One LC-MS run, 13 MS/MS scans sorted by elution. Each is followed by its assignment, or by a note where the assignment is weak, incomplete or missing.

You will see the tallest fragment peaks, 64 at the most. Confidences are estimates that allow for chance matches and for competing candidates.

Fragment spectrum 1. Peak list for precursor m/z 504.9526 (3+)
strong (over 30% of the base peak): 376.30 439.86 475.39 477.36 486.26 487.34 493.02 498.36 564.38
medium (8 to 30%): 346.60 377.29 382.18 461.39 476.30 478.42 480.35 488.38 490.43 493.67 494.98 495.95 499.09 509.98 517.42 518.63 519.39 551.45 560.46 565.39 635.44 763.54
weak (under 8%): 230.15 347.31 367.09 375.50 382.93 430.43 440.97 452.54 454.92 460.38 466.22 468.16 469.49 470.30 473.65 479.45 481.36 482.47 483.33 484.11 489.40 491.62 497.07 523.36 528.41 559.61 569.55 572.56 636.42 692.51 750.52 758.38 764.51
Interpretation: [TMT6plex]-HIPDAN[Deamidated]ASTK[TMT6plex] (99%)
Cleavages seen: 7 of 9
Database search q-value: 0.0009
Observed mass: 1511.836 Da
Order not shown by the fragments: H1-I2, P3-D4
Fragment ions: y1 (376.30) | y1 isotope (377.29) | b5++ (382.18) | b6++ (439.86) | b7++ (475.39) | y2 (477.36) | y2 isotope (478.42) | b2 (480.35) | b2 isotope (481.36) | parent-H2O+++ (499.09) | b8-H2O++ (509.98) | y8++ (517.42) | y3 (564.38) | y3 isotope (565.39) | y4 (635.44) | y4 isotope (636.42) | b4 (692.51) | y5 (750.52) | b5 (763.54) | b5 isotope (764.51)

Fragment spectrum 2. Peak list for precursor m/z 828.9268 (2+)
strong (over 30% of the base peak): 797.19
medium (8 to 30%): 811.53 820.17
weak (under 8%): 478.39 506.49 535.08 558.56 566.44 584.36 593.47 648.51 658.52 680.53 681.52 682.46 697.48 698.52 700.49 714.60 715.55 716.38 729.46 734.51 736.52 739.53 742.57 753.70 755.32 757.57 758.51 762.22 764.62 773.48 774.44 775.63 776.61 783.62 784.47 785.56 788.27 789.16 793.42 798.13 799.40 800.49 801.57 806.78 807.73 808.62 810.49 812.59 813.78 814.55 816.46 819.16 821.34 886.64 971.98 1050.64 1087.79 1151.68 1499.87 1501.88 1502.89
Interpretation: [TMT6plex]-YLTEQGM[Oxidation]LEATR (30%)
Observed mass: 1655.839 Da
Fragment ions: y7 (793.42) | parent-H2O++ (820.17)

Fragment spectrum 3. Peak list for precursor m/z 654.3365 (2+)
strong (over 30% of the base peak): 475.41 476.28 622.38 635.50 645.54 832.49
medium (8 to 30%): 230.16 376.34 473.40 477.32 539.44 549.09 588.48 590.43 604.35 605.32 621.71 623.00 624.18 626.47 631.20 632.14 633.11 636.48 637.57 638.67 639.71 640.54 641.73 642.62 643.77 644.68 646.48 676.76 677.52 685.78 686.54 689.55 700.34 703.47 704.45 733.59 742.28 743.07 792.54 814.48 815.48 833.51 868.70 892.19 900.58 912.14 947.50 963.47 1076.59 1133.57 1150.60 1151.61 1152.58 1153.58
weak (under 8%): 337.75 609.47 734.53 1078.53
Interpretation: [TMT6plex]-MNQ[Deamidated]VEMLGR (85%); alternatively [TMT6plex]-MN[Deamidated]QVEMLGR (10%)
Cleavages seen: 8 of 8
Observed mass: 1306.658 Da
Order not shown by the fragments: none
Fragment ions (first sequence): b2 (475.41) | y4 (476.28) | y4 isotope (477.32) | b3 (604.35) | parent-H2O++ (645.54) | b4 (703.47) | y6 (704.45) | b5-H2O (814.48) | b5-NH3 or y7-H2O (815.48) | b5 (832.49) | y7 (833.51) | y8 (947.50) | b6 (963.47) | b7 (1076.59) | b8 (1133.57)

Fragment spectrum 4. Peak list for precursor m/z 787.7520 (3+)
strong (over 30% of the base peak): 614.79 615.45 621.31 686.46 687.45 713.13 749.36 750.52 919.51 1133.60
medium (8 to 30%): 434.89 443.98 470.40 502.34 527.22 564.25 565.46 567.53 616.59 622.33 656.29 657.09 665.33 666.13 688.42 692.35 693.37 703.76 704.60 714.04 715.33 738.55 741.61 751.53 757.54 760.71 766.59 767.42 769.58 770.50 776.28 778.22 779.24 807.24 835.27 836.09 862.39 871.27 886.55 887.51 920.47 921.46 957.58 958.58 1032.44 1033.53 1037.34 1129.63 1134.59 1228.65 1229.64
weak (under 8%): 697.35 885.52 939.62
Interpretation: [TMT6plex]-SNAIAVTAN[Deamidated]GVTLGIGAGQM[Oxidation]NR (95%)
Cleavages seen: 14 of 21
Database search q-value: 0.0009
Observed mass: 2360.234 Da
Order not shown by the fragments: S1-A3, I4-A5, V6-T7, N9-G10, Q19-M20, N21-R22
Fragment ions: b3 (502.34) | y4 (564.25) | y11++ (567.53) | b11++ (614.79) | y5 (621.31) | y5 isotope (622.33) | b12++ (665.33) | b5 (686.46) | b5 isotope (687.45) | y6 (692.35) | y6 isotope (693.37) | b13-H2O++ (713.13) | y15++ (738.55) | b14-H2O++ (741.61) | y7 (749.36) | a6 (757.54) | b15++ (807.24) | y8 (862.39) | b17++ (871.27) | b7 (886.55) | b7 isotope (887.51) | y9 (919.51) | y9 isotope (920.47) | b8-H2O (939.62) | b8 (957.58) | b8 isotope (958.58) | y10 (1032.44) | y10 isotope (1033.53) | b20++ (1037.34) | b10 (1129.63) | y11 (1133.60) | y11 isotope (1134.59) | b11 (1228.65) | b11 isotope (1229.64)

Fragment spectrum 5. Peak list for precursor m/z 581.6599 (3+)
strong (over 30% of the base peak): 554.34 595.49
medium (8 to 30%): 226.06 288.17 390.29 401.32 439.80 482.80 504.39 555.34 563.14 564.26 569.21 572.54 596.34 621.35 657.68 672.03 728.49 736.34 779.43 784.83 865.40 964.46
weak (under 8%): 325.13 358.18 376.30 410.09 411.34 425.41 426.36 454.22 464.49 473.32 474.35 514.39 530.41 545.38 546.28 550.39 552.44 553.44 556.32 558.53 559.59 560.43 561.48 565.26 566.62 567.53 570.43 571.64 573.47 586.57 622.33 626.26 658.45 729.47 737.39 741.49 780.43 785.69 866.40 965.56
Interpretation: [TMT6plex]-GAPVPQVEN[Deamidated]GYLLR (95%)
Cleavages seen: 10 of 13
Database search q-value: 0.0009
Observed mass: 1741.958 Da
Order not shown by the fragments: G1-A2, P3-V4, P5-Q6
Fragment ions: y2 (288.17) | b2 (358.18) | b6++ (390.29) | y3 (401.32) | b7++ (439.80) | y8++ (482.80) | b8++ (504.39) | y4-H2O (546.28) | b4 (554.34) | b4 isotope (555.34) | y4 (564.26) | y4 isotope (565.26) | y10++ (595.49) | y5 (621.35) | y5 isotope (622.33) | b11++ (672.03) | b12++ (728.49) | y6 (736.34) | y6 isotope (737.39) | b6 (779.43) | b6 isotope (780.43) | b13++ (784.83) | y7 (865.40) | y7 isotope (866.40) | y8 (964.46) | y8 isotope (965.56)

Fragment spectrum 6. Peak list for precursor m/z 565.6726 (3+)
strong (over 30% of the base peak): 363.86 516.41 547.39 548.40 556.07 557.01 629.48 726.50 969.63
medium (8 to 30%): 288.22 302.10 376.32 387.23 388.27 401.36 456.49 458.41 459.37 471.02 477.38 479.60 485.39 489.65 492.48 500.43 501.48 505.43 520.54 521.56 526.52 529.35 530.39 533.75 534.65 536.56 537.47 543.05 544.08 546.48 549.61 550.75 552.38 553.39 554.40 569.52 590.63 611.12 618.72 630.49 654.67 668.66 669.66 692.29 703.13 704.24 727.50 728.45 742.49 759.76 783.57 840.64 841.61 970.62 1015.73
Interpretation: [TMT6plex]-IILVN[Deamidated]GEPLGAVNR (90%)
Cleavages seen: 10 of 13
Observed mass: 1693.996 Da
Order not shown by the fragments: I1-I2, V12-R14
Fragment ions: y7++ (363.86) | y3 (388.27) | b2 (456.49) | y4 (459.37) | b7++ (485.39) | y5 (516.41) | b3 (569.52) | b9++ (590.63) | y6 (629.48) | y6 isotope (630.49) | b11++ (654.67) | b4 (668.66) | b4 isotope (669.66) | y7 (726.50) | y7 isotope (727.50) | b5 (783.57) | b6 (840.64) | b7 (969.63) | b7 isotope (970.62)

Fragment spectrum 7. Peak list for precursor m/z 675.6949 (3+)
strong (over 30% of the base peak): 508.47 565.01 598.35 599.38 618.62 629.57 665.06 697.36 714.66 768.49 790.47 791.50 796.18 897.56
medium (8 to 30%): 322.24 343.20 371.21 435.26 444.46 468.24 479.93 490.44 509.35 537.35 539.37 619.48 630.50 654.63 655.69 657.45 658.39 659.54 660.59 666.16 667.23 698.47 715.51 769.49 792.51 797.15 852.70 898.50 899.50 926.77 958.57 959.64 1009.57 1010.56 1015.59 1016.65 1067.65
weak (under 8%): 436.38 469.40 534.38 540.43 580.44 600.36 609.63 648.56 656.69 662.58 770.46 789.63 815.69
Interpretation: [TMT6plex]-FIN[Deamidated]GQPAGLEAVYLM[Oxidation]R (95%)
Cleavages seen: 11 of 15
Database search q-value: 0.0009
Observed mass: 2024.063 Da
Order not shown by the fragments: F1-I2, N3-G4, P6-A7, M15-R16
Fragment ions: y2 (322.24) | y3 (435.26) | y3 isotope (436.38) | b2 (490.44) | b8++ (508.47) | y9++ (534.38) | b9++ (565.01) | y4-H2O (580.44) | y4 (598.35) | y4 isotope (599.38) | y11++ (618.62) | b10++ (629.57) | b4 (662.58) | b11++ (665.06) | y5 (697.36) | y5 isotope (698.47) | b12++ (714.66) | y6 (768.49) | y6 isotope (769.49) | b5 (790.47) | b5 isotope (791.50) | b13++ (796.18) | b14++ (852.70) | y7 (897.56) | y7 isotope (898.50) | b7 (958.57) | b7 isotope (959.64) | b8 (1015.59) | b8 isotope (1016.65) | y9 (1067.65)

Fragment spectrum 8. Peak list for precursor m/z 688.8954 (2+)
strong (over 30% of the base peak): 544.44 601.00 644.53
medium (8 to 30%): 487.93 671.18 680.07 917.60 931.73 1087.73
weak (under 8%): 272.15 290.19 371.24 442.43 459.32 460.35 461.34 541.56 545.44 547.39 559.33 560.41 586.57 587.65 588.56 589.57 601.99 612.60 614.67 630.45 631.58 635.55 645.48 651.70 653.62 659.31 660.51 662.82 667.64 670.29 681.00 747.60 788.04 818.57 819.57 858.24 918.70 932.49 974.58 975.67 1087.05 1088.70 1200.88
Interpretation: [TMT6plex]-TSELSAVGLLSA (99%)
Cleavages seen: 5 of 11
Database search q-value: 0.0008
Observed mass: 1375.776 Da
Order not shown by the fragments: T1-S5, L10-A12
Fragment ions: y3 (290.19) | y5 (460.35) | y5 isotope (461.34) | y6 (559.33) | y6 isotope (560.41) | y7 (630.45) | y7 isotope (631.58) | parent-H2O++ (680.07) | b6 (818.57) | b6 isotope (819.57) | b7 (917.60) | b7 isotope (918.70) | b8 (974.58) | b8 isotope (975.67) | b9 (1087.73) | b9 isotope (1088.70)

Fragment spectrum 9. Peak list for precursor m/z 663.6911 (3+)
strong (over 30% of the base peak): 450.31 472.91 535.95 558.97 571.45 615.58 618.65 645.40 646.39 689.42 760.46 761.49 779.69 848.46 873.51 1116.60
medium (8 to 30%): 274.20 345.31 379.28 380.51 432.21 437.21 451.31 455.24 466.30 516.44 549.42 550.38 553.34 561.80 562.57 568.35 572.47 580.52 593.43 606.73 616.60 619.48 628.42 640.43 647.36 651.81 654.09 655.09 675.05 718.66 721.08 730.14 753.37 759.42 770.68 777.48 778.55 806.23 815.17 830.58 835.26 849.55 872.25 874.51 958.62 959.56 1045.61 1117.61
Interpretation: [TMT6plex]-STAEAAIAS[Dehydrated]GAADLVAFGR (75%)
Observed mass: 1988.051 Da
Fragment ions: y3 (379.28) | y4 (450.31) | b8++ (472.91) | b10++ (535.95) | y5 (549.42) | y12++ (558.97) | b11-H2O++ (562.57) | b11++ (571.45) | y13++ (615.58) | y6-NH3 (645.40) | b5 (689.42) | b14++ (721.08) | y7-H2O (759.42) | b6 (760.46) | b6 isotope (761.49) | b15++ (770.68) | y7 (777.48) | y7 isotope (778.55) | b16++ (806.23) | y8 (848.46) | y8 isotope (849.55) | b7 (873.51) | b7 isotope (874.51) | y11 (1045.61) | y12 (1116.60) | y12 isotope (1117.61)

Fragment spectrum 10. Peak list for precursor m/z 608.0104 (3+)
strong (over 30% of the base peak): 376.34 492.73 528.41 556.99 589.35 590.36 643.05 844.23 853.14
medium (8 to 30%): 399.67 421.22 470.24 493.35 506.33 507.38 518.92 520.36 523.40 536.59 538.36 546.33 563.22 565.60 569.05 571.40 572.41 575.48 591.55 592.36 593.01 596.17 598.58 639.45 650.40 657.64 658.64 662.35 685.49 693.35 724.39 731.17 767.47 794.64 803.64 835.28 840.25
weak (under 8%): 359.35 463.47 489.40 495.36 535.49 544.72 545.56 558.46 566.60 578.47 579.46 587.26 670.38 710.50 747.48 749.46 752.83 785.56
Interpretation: [TMT6plex]-ITQIIDAAGATGYTVV (90%)
Cleavages seen: 8 of 15
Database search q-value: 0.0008
Observed mass: 1821.009 Da
Order not shown by the fragments: I1-Q3, I5-A8, G12-T14
Fragment ions: b8++ (528.41) | y5 (538.36) | b9++ (556.99) | b3 (572.41) | b10++ (592.36) | y6 (639.45) | b11++ (643.05) | b4 (685.49) | y7 (710.50) | y8-H2O (749.46) | y8 (767.47) | b14++ (803.64) | b15-H2O++ (844.23) | b15++ (853.14)

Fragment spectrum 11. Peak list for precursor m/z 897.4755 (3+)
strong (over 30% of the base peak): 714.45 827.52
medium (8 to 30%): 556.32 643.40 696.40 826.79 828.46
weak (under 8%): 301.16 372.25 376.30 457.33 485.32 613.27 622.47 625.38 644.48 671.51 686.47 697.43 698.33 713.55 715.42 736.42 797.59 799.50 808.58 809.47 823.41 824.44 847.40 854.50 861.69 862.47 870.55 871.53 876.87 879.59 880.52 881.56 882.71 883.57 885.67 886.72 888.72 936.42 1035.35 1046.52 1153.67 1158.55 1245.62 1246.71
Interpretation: [TMT6plex]-QVVSSSEQLQSC[Carbamidomethyl]QAEIIELRR as its M+1 isotope (90%)
Cleavages seen: 3 of 20
Observed mass: 2689.405 Da (M+1 peak)
Order not shown by the fragments: Q1-V3, S5-I16, I17-R21
Fragment ions: b3 (556.32) | b4 (643.40) | b4 isotope (644.48) | y5 (686.47)

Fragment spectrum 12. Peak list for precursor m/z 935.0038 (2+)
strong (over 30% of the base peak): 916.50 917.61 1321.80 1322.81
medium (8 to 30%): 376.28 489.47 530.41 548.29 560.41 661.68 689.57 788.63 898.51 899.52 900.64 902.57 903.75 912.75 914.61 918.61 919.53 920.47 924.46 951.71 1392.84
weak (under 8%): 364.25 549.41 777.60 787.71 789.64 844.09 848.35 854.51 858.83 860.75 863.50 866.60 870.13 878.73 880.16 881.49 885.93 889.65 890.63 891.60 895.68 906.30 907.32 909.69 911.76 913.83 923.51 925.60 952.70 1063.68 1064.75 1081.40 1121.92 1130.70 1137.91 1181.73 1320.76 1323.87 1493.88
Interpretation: TFDLAPSWYVEALK[TMT6plex] (99%)
Cleavages seen: 10 of 13
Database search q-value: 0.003
Observed mass: 1867.993 Da
Order not shown by the fragments: T1-D3, P6-S7
Fragment ions: b3 (364.25) | y1 (376.28) | y2 (489.47) | b5-H2O (530.41) | b5 (548.29) | b5 isotope (549.41) | y3 (560.41) | y9++ (661.68) | y4 (689.57) | y5 (788.63) | y5 isotope (789.64) | y6 (951.71) | y6 isotope (952.70) | b9-H2O (1063.68) | b9 (1081.40) | y7 (1137.91) | y9 (1321.80) | y9 isotope (1322.81) | y10 (1392.84) | b13 (1493.88)

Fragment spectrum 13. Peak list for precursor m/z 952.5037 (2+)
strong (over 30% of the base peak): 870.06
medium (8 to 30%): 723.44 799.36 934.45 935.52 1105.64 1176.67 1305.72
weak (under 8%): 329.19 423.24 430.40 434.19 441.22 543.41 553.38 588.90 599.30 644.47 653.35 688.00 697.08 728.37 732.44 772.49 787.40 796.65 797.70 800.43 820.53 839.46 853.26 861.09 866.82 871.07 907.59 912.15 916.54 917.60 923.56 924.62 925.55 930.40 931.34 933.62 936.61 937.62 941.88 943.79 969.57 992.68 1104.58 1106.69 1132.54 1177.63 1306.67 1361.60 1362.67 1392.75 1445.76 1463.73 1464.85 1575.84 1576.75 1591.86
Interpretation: [TMT6plex]-VTITQYGLAESAQFF (99%)
Cleavages seen: 12 of 14
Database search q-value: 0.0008
Observed mass: 1902.993 Da
Order not shown by the fragments: T2-I3
Fragment ions: b1 (329.19) | y3-H2O (423.24) | y3 (441.22) | b3 (543.41) | y5 (599.30) | b4 (644.47) | y6 (728.37) | b5 (772.49) | y7 (799.36) | y7 isotope (800.43) | b6 (935.52) | b6 isotope (936.61) | y9 (969.57) | b7 (992.68) | b8 (1105.64) | b8 isotope (1106.69) | y10 (1132.54) | b9 (1176.67) | b9 isotope (1177.63) | b10 (1305.72) | b10 isotope (1306.67) | y12 (1361.60) | y12 isotope (1362.67) | b11 (1392.75) | b12-H2O (1445.76) | b12 (1463.73) | b12 isotope (1464.85) | y14 (1575.84) | y14 isotope (1576.75) | b13 (1591.86)

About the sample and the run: Origin (species): Synechococcus elongatus PCC 7942 = FACHB-805. Sample conditions: strain: PCC 7942; time: dawn; extract: soluble supernatant fraction. Proteins were subjected to digestion with trypsin. Fragmentation: CID; instrument: Orbitrap Fusion Lumos. Fragment masses are of low resolution, good to about 0.5 m/z.